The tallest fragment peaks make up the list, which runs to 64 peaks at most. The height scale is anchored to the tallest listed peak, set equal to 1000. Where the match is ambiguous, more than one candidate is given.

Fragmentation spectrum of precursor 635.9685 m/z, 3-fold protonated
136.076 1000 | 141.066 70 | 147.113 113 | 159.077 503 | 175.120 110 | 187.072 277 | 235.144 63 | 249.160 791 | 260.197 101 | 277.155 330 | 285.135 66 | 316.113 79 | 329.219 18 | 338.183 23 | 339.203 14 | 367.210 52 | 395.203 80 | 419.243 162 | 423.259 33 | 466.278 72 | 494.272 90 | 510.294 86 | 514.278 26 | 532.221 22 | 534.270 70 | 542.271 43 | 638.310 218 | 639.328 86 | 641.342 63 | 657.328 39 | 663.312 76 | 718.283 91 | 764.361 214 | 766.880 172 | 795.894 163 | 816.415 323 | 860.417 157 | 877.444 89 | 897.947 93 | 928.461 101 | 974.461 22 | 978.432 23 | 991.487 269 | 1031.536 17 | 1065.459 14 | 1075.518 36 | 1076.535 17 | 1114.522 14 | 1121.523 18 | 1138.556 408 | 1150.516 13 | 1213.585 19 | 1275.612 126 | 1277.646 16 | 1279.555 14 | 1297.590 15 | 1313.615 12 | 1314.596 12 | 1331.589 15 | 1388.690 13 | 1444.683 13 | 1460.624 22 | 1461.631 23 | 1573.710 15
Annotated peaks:
136.076 → imm(Y)
147.113 → y1
159.077 → a2
187.072 → b2
260.197 → y2
316.113 → b3
423.259 → y3
510.294 → y4
532.221 → int. EMDR
639.328 → y5
718.283 → b6
795.894 → y13^2
860.417 → y14^2
928.461 → y8
978.432 → b8
1065.459 → b9
Putative peptide: DAEMDRIFSTTESYLK
Confidence in the match: 99%
Other candidates: none in contention
Modifications: none; Formula: C82H128N20O30S; Monoisotopic mass: 1904.8826 Da; Precursor error: +0.6 ppm; Bonds covered: 10 of 15; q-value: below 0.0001; Protein: Nuclear cap-binding protein subunit 1 (Ncbp1, Q3UYV9); Species: Mus musculus; Neutral mass: 1904.884 Da; Order not fixed by the main ion series: D1-A2, M4-R6, I7-F8
Likely also present: LYVGSLHFNITEDMLR (3+), giving y1 175.120, b2 277.155, y3 419.243, y4 534.270, y5 663.312, y6 764.361, y7 877.444, y8 991.487, b9 1031.536, y9 1138.556, y10 1275.612, y11 1388.690

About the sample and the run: Sample species: Mus musculus. Recorded for this sample: material: nuclear extract; extract: GFP-trap immunoprecipitate. Protease used: trypsin. Instrument: Q Exactive HF-X (fragmentation by HCD).